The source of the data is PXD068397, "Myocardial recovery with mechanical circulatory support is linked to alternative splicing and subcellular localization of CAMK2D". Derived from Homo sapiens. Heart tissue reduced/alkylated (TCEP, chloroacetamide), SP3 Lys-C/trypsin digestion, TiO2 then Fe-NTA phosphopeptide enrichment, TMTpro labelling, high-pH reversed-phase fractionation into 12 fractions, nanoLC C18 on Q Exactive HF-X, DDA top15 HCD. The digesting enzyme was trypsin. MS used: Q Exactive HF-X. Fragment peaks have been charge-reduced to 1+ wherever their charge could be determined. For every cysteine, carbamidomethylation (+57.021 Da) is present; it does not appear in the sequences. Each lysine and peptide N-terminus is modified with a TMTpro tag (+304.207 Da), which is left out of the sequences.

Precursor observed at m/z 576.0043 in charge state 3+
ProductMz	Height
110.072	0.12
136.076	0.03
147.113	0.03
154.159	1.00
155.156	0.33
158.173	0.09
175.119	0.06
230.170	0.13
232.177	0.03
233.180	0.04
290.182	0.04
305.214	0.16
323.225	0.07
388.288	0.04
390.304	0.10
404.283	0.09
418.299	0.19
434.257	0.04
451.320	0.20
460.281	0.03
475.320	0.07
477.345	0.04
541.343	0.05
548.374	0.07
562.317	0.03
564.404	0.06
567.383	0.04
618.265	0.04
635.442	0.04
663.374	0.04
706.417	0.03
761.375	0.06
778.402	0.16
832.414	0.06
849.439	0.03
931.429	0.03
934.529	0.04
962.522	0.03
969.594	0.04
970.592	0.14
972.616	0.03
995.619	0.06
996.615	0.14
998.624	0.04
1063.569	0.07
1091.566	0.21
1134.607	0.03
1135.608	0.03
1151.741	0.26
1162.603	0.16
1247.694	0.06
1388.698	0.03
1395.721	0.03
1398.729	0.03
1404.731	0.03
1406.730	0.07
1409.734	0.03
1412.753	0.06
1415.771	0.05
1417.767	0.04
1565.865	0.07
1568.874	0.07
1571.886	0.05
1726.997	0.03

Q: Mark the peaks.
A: {"y1 +K": 451.320, "y2 +I": 564.404, "y3 +A": 635.442, "b3 +SRD": 663.374, "b4 +D": 778.402, "b5 +A": 849.439, "b6 +L": 962.522, "b7 +E": 1091.566, "b8 +A": 1162.603, "b4-NH3": 761.375, "b5-NH3": 832.414, "a6": 934.529, "a7": 1063.569, "a8": 1134.607, "tag ion": 305.214, "a8 13C": 1135.608}

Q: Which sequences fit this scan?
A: SRDDALEAIK (high, 99%)